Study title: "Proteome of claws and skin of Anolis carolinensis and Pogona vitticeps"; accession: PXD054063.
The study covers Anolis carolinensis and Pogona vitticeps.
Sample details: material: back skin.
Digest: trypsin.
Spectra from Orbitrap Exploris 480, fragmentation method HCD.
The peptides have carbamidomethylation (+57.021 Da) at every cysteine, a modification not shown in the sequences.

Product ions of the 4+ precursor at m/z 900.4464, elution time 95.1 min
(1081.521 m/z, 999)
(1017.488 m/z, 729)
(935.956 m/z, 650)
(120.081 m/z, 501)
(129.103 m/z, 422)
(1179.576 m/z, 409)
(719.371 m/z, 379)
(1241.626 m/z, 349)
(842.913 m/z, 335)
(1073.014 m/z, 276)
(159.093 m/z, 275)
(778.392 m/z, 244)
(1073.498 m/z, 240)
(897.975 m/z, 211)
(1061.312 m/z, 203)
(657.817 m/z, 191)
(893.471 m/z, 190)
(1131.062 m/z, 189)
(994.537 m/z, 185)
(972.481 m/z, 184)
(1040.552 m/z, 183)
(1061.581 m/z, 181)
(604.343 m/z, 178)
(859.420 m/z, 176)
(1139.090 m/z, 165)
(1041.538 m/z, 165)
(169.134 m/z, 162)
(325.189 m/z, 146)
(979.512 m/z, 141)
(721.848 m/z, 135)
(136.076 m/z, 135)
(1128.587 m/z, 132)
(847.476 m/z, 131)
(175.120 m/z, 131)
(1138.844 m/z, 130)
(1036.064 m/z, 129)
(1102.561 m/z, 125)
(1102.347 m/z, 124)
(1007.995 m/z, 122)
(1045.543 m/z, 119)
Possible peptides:
#1 KASYSGVSLFSNPVQYWEIQPSSFRCIYER: 90%
Formula: C164H240N42O48S; Calculated mass: 3597.7351 Da; Mass error: +5.9 ppm; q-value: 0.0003; Measured neutral mass: 3597.756 Da; Stretches of unproven order: K1-L9, S11-N12, P21-E29
Peak identities:
1081.521 y16 2+
1017.488 y15 2+
935.956 y14 2+
120.081 immonium F
1179.576 y18 2+
719.371 b14 2+
1241.626 b12
842.913 y13 2+
1073.014 y16-NH3 2+
159.093 immonium W
778.392 y12 2+
657.817 y10 2+
893.471 b9
1131.062 y17 2+
1040.552 b10
325.189 internal-PVQ
721.848 y11 2+
136.076 immonium Y
175.120 y1